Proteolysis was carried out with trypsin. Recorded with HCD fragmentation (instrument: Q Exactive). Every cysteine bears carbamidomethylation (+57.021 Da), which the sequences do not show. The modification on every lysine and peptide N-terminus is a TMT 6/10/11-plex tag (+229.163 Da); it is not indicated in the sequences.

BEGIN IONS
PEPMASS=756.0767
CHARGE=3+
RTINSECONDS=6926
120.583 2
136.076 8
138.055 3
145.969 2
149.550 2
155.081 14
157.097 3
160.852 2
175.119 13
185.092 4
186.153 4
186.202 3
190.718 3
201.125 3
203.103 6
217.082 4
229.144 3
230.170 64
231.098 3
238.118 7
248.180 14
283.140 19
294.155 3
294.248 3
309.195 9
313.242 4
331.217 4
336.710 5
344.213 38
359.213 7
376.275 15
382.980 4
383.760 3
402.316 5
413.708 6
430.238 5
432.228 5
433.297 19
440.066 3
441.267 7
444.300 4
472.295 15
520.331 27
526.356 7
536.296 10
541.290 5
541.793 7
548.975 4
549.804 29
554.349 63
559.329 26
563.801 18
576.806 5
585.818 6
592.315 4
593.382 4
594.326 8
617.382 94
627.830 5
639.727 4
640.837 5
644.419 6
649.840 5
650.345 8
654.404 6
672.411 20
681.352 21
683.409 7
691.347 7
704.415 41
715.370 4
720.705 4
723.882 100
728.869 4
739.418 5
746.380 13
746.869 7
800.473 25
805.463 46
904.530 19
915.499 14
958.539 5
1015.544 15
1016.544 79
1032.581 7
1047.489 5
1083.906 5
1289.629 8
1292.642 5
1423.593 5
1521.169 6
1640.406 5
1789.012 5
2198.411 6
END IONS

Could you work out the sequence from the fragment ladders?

A precursor at m/z 756.0767 with charge 3+ means a neutral mass of 2265.208 Da.

y-ion series, C-terminus onward, starting at 19.018 (water plus a proton):
y1 376.275: +357.257 = K(+229.16)
y2 433.297: +57.022 = G
y3 520.331: +87.034 = S
y4 617.382: +97.051 = P
y5 704.415: +87.033 = S
y6 805.463: +101.048 = T
y7 904.530: +99.067 = V
y8 1032.581: +128.051 = Q
The last y ion falls 1233.63 short of MH+, which corresponds to residues not identified by this step

Start at 1.007 (a proton) and follow the b series from the N-terminus:
b1 359.213: +358.206 = E with the terminal +229.16
b2 472.295: +113.082 = L/I
b3 559.329: +87.034 = S
b4 672.411: +113.082 = L/I
b5 800.473: +128.062 = Q
b6 915.499: +115.026 = D

The complement of y 1032.581 lies 319.14 from b 915.499: residues not identified by this step

Putting the steps together: ELSLQD[319.14]QVTSPSGK. This is not a full sequence. Mass does not tell L from I, so L stands for either.

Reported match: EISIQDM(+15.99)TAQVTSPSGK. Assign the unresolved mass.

The gap of 319.14 is M(+15.99)TA, calculated 319.120.
Peptide mass: 2265.193 Da (calculated).

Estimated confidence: 90%
What each peak is:
376.275	y1
433.297	y2
520.331	y3
617.382	y4
309.195	y4^2
704.415	y5
805.463	y6
904.530	y7
1032.581	y8
359.213	b1
472.295	b2
559.329	b3
672.411	b4
800.473	b5
915.499	b6
594.326	y10-NH3^2
654.404	b4-H2O
331.217	a1
444.300	a2
644.419	a4
230.170	tag ion